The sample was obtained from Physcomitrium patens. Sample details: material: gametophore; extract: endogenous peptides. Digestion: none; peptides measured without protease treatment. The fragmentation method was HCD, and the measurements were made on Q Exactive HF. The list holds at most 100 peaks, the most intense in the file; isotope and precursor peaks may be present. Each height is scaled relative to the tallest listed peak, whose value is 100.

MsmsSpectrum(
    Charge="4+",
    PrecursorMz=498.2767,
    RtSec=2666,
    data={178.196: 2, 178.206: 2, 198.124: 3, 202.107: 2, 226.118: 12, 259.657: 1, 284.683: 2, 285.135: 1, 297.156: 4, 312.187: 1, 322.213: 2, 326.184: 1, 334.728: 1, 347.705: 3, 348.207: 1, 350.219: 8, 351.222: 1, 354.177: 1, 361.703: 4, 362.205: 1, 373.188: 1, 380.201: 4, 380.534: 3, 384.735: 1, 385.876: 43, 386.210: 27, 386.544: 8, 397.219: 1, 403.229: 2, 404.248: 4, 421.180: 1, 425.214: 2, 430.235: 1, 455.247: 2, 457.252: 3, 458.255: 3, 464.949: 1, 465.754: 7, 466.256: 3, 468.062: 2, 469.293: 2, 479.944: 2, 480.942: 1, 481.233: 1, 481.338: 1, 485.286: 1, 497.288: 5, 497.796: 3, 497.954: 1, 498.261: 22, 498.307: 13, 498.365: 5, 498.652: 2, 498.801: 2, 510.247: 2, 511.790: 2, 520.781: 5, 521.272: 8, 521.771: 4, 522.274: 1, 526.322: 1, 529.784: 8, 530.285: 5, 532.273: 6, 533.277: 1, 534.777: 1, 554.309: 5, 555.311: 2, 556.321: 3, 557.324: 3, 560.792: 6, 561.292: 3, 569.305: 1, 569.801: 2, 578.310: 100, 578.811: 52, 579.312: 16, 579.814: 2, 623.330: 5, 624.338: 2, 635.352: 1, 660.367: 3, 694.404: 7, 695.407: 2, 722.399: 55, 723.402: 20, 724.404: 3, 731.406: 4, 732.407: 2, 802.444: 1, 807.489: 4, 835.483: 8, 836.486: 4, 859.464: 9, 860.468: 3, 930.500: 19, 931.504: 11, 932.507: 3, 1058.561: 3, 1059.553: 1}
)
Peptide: VLHFGPAIPQAGAAKERLD
Match confidence: 99%
Alternative assignments: none
PTMs: none; Precursor error: -1.0 ppm; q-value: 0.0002; Measured neutral mass: 1989.078 Da; Residues the ladder does not order: V1-H3, F4-G5, R17-D19
Marked peaks: 198.124 is int(PQ-28) | 226.118 is int(PQ) | 285.135 is int(HF) | 297.156 is int(PQA) | 326.184 is b6(2+) | 350.219 is b3 | 351.222 is b3 isotope | 354.177 is int(PQAG) | 361.703 is b7(2+) | 362.205 is b7(2+) isotope | 373.188 is int(FGPA) | 385.876 is y11(3+) | 386.210 is y11(3+) isotope | 386.544 is y11(3+) 2nd isotope | 403.229 is y3 | 425.214 is int(PQAGA) | 430.235 is y8(2+) | 465.754 is y9(2+) | 466.256 is y9(2+) isotope | 485.286 is int(AKER) | 520.781 is y10-18(2+) | 521.272 is y10-17(2+) | 521.771 is y10-17(2+) isotope | 522.274 is y10-17(2+) 2nd isotope | 529.784 is y10(2+) | 530.285 is y10(2+) isotope | 532.273 is y4 | 533.277 is y4 isotope | 554.309 is b5 | 555.311 is b5 isotope | 569.305 is y11-18(2+) | 569.801 is y11-17(2+) | 578.310 is y11(2+) | 578.811 is y11(2+) isotope | 579.312 is y11(2+) 2nd isotope | 579.814 is y11(2+) 3rd isotope | 660.367 is y5 | 694.404 is a7 | 695.407 is a7 isotope | 722.399 is b7 | 723.402 is b7 isotope | 724.404 is b7 2nd isotope | 731.406 is y6 | 732.407 is y6 isotope | 802.444 is y7 | 807.489 is a8 | 835.483 is b8 | 836.486 is b8 isotope | 859.464 is y8 | 860.468 is y8 isotope | 930.500 is y9 | 931.504 is y9 isotope | 932.507 is y9 2nd isotope | 1058.561 is y10